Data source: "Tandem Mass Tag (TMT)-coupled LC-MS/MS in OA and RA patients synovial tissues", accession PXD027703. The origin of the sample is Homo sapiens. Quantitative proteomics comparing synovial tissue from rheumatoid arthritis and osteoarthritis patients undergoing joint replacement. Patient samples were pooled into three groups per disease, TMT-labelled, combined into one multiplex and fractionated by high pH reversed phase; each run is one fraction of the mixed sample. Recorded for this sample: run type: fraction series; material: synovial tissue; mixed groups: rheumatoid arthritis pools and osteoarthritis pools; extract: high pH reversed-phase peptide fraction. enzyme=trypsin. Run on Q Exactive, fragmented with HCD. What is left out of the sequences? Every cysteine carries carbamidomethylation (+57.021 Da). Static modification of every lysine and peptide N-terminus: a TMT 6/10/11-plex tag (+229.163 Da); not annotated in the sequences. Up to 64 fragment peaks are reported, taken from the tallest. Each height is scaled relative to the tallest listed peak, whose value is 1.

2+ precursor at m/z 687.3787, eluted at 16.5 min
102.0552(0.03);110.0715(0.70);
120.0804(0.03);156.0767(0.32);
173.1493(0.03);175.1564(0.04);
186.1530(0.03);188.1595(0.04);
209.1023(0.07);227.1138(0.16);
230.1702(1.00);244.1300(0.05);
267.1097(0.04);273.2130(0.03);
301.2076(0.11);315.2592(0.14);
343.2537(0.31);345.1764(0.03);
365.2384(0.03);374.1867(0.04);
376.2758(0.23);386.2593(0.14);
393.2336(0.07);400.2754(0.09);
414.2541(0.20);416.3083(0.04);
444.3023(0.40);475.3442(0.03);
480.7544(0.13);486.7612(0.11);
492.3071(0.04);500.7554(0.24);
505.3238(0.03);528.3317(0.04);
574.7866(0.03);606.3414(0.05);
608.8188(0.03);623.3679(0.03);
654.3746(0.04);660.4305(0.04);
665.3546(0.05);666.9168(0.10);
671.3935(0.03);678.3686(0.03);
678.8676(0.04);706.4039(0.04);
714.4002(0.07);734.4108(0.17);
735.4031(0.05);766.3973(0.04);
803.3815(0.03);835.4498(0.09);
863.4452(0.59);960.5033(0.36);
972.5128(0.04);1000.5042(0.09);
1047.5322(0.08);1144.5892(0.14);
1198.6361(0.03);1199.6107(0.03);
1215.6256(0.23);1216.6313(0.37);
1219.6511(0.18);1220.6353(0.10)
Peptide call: PSPPTCEK
Match probability: 99%
Modified residues: only the fixed ones
Formula: C54[13C]8H102N12[15N]2O18S
Protein match: C4b-binding protein alpha chain (C4BPA, P04003)
Taxon: Homo sapiens
Observed mass: 1372.743 Da
Explained peaks:
102.0552(0.03) "imm(E)";110.0715(0.70) "?";
120.0804(0.03) "?";156.0767(0.32) "?";
173.1493(0.03) "?";175.1564(0.04) "?";
186.1530(0.03) "?";188.1595(0.04) "?";
209.1023(0.07) "?";227.1138(0.16) "?";
230.1702(1.00) "whole tag";244.1300(0.05) "?";
267.1097(0.04) "?";273.2130(0.03) "?";
301.2076(0.11) "?";315.2592(0.14) "?";
343.2537(0.31) "?";345.1764(0.03) "?";
365.2384(0.03) "?";374.1867(0.04) "?";
376.2758(0.23) "y1";386.2593(0.14) "a2";
393.2336(0.07) "?";400.2754(0.09) "?";
414.2541(0.20) "b2";416.3083(0.04) "?";
444.3023(0.40) "?";475.3442(0.03) "?";
480.7544(0.13) "y6++";486.7612(0.11) "?";
492.3071(0.04) "?";500.7554(0.24) "?";
505.3238(0.03) "y2";528.3317(0.04) "?";
574.7866(0.03) "?";606.3414(0.05) "?";
608.8188(0.03) "?";623.3679(0.03) "?";
654.3746(0.04) "?";660.4305(0.04) "?";
665.3546(0.05) "y3";666.9168(0.10) "?";
671.3935(0.03) "?";678.3686(0.03) "precursor-H2O++";
678.8676(0.04) "precursor-NH3++";706.4039(0.04) "?";
714.4002(0.07) "?";734.4108(0.17) "?";
735.4031(0.05) "?";766.3973(0.04) "y4";
803.3815(0.03) "?";835.4498(0.09) "?";
863.4452(0.59) "y5";960.5033(0.36) "y6";
972.5128(0.04) "?";1000.5042(0.09) "?";
1047.5322(0.08) "y7";1144.5892(0.14) "?";
1198.6361(0.03) "?";1199.6107(0.03) "?";
1215.6256(0.23) "?";1216.6313(0.37) "?";
1219.6511(0.18) "?";1220.6353(0.10) "?"